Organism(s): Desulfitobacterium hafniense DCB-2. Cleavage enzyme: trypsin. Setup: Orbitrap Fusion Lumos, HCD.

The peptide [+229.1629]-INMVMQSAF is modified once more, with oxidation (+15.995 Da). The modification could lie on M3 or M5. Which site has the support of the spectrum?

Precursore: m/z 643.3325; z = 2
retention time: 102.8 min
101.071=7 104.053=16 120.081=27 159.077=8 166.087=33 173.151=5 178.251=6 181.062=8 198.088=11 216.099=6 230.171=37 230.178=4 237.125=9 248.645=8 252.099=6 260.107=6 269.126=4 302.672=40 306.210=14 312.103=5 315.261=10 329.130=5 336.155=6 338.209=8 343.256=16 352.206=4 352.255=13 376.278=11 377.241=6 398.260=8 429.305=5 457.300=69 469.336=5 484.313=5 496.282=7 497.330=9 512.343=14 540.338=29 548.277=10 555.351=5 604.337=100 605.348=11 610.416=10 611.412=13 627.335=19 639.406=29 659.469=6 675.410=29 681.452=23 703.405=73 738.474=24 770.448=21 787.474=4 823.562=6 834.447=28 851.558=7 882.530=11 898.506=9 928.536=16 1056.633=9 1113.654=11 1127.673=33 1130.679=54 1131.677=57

Ion evidence (b(3)+ at 604.337 and b(4)+ at 703.405) fits M3, not M5. site: M3 | peptide: [+229.1629]-INM[+15.9949]VMQSAF.

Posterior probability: 99%
Ions assigned: 604.337 is b(3)+; 703.405 is b(4)+; 457.300 is b(2)+; 230.171 is intact tag; 166.087 is y(1)+; 540.338 is b(3)-CH4SO+; 675.410 is a(4)+; 639.406 is b(4)-CH4SO+; 834.447 is b(5)+; 120.081 is imm(F); 770.448 is b(5)-CH4SO+; 343.256 is b(1)+; 104.053 is imm(M); 315.261 is a(1)+; 237.125 is y(2)+; 898.506 is b(6)-CH4SO+; 101.071 is imm(Q); 429.305 is a(2)+